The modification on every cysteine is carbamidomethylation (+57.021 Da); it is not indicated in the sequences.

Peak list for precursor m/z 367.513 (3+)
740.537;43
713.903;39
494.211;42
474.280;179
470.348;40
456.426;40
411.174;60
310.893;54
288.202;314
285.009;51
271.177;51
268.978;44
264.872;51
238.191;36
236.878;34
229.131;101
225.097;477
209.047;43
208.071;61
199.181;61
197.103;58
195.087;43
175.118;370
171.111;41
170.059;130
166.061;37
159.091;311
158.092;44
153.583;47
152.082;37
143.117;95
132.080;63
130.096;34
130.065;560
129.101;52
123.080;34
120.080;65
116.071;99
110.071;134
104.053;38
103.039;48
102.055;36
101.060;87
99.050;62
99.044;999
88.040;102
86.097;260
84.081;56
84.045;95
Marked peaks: 175.118 [y1 +R], 288.202 [y2 +I], 474.280 [y3 +W], 225.097 [b2 +SH], 411.174 [b3 +W], 158.092 [y1-NH3], 271.177 [y2-NH3], 229.131 [y3-NH3²⁺], 494.211 [b4-H2O], 197.103 [a2], 86.097 [imm(L/I)], 88.040 [imm(D)], 110.071 [imm(H)], 159.091 [imm(W)]
Peptide matches:
* SHWTDWIR: 99%
Mods: none | Chemical formula: C51H69N15O13 | Calculated mass: 1099.5199 Da | Share of listed intensity explained: 43% | Bond coverage: 5 of 7 | Protein: O-methyltransferase, family 2:Generic methyltransferase (NITMOv2_1322, A0A0K2G9Y2) | Organism: Nitrospira moscoviensis | Observed mass: 1099.517 Da

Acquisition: The biological material was derived from Nitrospira moscoviensis. Experimental condition: run type: fraction series; strain: M-1; genome: NZ_CP011801.1; material: cells; medium: NOB mineral salts medium with nitrite; setting: membrane bioreactor, steady state; extract: soluble protein fraction, high pH reversed-phase fractionated; fraction: high pH fraction 6. The enzyme used for digestion was trypsin. Note that the instrument was Q Exactive.